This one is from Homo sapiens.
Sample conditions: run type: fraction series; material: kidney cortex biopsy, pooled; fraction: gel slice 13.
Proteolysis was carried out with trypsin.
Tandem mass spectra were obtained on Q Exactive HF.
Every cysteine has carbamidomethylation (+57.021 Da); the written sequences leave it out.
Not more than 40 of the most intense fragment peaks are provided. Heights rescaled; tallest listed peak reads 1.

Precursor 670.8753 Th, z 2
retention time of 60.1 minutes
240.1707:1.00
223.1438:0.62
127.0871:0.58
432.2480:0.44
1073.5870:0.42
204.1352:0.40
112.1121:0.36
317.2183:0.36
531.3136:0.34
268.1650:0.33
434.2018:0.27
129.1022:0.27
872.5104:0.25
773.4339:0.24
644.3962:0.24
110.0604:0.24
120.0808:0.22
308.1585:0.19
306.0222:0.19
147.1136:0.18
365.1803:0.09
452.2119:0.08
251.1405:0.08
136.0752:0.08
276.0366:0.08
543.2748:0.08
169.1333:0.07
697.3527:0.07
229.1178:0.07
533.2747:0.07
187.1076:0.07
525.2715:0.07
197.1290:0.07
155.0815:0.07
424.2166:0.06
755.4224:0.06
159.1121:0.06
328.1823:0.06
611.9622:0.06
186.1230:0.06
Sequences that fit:
#1 [+26.0157]-QLGGSVELVDIGK, leaning
Fragment ions:
mz,ion
127.0871,a1
129.1022,y1-H2O
147.1136,y1
155.0815,b1
186.1230,y2-H2O
187.1076,y2-NH3
204.1352,y2
229.1178,internal-VE
240.1707,a2
251.1405,b2-NH3
268.1650,b2
308.1585,b3-NH3
317.2183,y3
365.1803,b4-NH3
432.2480,y4
452.2119,b5-NH3
531.3136,y5
644.3962,y6
697.3527,b7
755.4224,y7-H2O
773.4339,y7
872.5104,y8
1073.5870,y11